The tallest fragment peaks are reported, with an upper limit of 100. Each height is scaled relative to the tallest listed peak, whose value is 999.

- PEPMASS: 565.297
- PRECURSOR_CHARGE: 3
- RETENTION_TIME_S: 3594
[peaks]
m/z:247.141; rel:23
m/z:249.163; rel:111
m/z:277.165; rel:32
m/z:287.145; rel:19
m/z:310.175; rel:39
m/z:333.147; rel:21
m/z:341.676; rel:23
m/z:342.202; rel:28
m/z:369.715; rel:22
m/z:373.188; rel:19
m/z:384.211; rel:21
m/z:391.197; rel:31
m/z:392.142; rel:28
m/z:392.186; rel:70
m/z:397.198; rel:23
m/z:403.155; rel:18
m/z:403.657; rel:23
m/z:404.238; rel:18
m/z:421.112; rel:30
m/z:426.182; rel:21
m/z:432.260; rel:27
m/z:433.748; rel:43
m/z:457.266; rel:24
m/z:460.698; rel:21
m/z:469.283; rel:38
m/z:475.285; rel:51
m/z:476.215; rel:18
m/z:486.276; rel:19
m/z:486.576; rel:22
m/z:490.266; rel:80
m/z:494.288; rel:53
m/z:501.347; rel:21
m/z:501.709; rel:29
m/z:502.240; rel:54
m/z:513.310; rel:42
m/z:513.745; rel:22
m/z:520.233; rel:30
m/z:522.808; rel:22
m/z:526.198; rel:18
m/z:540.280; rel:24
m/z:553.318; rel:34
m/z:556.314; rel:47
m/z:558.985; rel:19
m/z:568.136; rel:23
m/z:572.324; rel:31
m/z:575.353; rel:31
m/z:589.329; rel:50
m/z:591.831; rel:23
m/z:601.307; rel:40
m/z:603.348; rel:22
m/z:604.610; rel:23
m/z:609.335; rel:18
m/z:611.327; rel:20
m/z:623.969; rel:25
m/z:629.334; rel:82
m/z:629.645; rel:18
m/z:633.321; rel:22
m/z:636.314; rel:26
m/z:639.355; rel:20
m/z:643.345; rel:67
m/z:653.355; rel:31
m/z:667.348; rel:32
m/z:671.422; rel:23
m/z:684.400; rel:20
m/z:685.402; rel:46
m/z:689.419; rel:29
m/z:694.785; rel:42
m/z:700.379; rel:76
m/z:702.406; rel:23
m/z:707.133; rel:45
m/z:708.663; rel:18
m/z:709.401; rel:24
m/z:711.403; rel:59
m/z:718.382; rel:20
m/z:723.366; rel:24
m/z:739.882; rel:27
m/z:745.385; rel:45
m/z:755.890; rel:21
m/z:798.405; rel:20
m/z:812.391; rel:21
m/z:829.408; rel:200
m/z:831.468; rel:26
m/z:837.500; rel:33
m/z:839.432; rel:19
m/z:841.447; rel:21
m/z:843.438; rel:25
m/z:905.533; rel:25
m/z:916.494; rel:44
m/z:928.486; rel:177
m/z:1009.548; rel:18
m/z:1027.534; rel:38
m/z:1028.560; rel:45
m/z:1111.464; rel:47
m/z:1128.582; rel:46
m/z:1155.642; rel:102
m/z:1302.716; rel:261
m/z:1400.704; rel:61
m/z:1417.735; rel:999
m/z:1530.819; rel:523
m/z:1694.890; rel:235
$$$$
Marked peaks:
- 310.175: y(2)+ +YK
- 556.314: y(4)+ +FV
- 643.345: y(5)+ +S
- 700.379: y(6)+ +G
- 829.408: y(7)+ +E
- 928.486: y(8)+ +V
- 1027.534: y(9)+ +V
- 1155.642: y(10)+ +K
- 1302.716: y(11)+ +F
- 1417.735: y(12)+ +D
- 1530.819: y(13)+ +L
- 392.186: b(3)+ +YLD
- 667.348: b(5)+ +FK
- 341.676: y(6)-H2O++
- 812.391: y(7)-NH3+
- 1009.548: y(9)-H2O+
- 1400.704: y(12)-NH3+
- 249.163: a(2)+
- 639.355: a(5)+
- 391.197: int DFK
- 490.266: int DFKV
ID: YLDFKVVEGSFVYK
Conf.: 99%
Other candidates: none
Formula: C83H120N16O22
Calculated mass: 1692.8763 Da
Share of listed intensity explained: 54%
Cleavages seen: 11 of 13
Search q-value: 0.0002
From protein: Rab GDP dissociation inhibitor alpha (GDI1, P21856)

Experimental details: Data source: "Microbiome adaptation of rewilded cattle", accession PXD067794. Taxonomy: Bos taurus. Sample details: material: feces; setting: rewilded free-ranging herd, forest and coastal foraging; extract: microbial cell protein, in-gel tryptic digest. Proteolytic enzyme: trypsin. The instrument used was timsTOF Pro.